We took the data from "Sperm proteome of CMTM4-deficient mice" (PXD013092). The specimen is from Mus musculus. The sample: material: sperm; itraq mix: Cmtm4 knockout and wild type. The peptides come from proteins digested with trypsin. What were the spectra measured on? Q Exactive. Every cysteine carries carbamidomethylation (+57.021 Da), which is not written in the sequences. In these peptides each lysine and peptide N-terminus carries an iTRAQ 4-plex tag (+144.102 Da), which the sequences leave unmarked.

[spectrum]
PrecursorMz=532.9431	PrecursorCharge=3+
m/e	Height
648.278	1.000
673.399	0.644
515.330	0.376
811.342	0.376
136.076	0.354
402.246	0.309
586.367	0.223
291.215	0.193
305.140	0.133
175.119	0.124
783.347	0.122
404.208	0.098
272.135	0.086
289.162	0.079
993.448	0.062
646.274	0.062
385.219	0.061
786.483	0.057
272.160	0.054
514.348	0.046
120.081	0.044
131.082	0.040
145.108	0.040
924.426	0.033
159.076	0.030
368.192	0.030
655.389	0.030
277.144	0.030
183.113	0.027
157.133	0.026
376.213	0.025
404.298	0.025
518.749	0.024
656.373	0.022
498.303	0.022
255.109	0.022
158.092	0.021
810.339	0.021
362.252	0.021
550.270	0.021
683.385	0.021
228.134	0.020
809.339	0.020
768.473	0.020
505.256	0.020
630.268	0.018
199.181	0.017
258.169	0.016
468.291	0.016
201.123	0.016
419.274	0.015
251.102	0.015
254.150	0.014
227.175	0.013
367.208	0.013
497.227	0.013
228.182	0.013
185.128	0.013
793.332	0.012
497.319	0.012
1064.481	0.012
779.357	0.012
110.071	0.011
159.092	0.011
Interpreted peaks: 131.082 = int. SA-28, 136.076 = Y immonium, 145.108 = whole tag, 157.133 = int. AI-28, 158.092 = y1-17, 159.076 = int. SA, 175.119 = y1, 183.113 = int. LS-18, 185.128 = int. AI, 199.181 = int. IL-28, 201.123 = int. LS, 227.175 = int. IL, 228.134 = int. LN, 254.150 = int. LSA-18, 258.169 = y4^2+, 272.135 = y2-17, 272.160 = int. LSA, 277.144 = a1, 289.162 = y2, 305.140 = b1, 376.213 = a2, 385.219 = y3-17, 402.246 = y3, 404.208 = b2, 497.319 = y4-18, 498.303 = y4-17, 505.256 = a3, 515.330 = y4, 586.367 = y5, 630.268 = b4-18, 648.278 = b4, 655.389 = y6-18, 656.373 = y6-17, 673.399 = y6, 768.473 = y7-18, 783.347 = a5, 786.483 = y7, 793.332 = b5-18, 811.342 = b5, 924.426 = b6, 993.448 = b7-18, 1064.481 = b8-18
Match: CVEDYLSAILNR (very high)
Explained intensity: 88%
Bonds covered: 10 of 11
Source protein: Albumin (Alb, P07724)
Measured neutral mass: 1595.807 Da
Specificity: one end was not made by the enzyme